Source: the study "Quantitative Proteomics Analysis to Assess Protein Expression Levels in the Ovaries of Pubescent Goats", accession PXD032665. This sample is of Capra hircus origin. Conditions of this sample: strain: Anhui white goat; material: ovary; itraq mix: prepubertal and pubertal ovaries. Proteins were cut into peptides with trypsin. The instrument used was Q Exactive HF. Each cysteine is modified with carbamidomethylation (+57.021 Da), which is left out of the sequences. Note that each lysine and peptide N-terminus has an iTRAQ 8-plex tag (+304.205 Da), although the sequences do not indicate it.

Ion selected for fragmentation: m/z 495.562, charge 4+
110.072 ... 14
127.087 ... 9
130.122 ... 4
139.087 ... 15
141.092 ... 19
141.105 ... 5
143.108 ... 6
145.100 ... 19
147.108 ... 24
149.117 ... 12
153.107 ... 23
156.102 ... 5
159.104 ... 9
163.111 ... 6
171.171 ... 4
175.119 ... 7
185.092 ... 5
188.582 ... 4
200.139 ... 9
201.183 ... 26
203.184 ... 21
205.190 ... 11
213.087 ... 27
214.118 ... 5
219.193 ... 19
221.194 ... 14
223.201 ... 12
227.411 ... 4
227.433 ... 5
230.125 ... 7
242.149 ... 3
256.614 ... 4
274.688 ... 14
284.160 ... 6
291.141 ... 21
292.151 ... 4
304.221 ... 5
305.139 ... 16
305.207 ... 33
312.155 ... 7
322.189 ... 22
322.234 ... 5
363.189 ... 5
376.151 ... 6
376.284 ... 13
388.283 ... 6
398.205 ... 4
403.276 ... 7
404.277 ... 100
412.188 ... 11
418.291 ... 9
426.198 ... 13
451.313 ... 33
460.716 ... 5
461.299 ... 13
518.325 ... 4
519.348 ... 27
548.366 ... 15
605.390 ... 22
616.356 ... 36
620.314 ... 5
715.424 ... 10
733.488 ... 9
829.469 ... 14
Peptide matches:
- VPDVNIKGPK [99%]
Modifications: only the fixed ones
Formula: C69[13C]21H155N22[15N]3O23
Theoretical neutral mass: 1978.2343 Da
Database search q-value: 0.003
From protein: AHNAK nucleoprotein (AHNAK, A0A452EQJ4)
Location: 2196-2205
Species: Capra hircus
Precursor neutral mass: 1978.219 Da
Stretches of unproven order: P2-D3
Annotated peaks: b1+ 404.28; b3+ 616.36; y1+ 451.31; y4++ 519.35; y3+ 605.39; y2+ 548.37; y2++ 274.69; b5+ 829.47; int(PDVN) 426.20; a1+ 376.28; b4+ 715.42; int(PDV) 312.16